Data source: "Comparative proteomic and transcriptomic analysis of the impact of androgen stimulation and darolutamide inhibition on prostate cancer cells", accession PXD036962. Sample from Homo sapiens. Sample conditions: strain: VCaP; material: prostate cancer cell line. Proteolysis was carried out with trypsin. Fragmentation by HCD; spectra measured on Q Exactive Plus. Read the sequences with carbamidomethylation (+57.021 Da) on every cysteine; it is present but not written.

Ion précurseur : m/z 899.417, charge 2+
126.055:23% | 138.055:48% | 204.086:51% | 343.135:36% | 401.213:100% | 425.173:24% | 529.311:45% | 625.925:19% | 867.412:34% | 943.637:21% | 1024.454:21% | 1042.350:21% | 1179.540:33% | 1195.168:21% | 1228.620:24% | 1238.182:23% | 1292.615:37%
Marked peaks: 343.135 [b4+] | 401.213 [y3+] | 425.173 [b5-NH3+] | 529.311 [y4+] | 867.412 [parent-CH4SO++] | 1179.540 [y9-CH4SO+]
Assignment: NGGNVLQM[+15.9949]M[+15.9949]YEKPER
Est. probability: 60%
Measured neutral mass: 1796.819 Da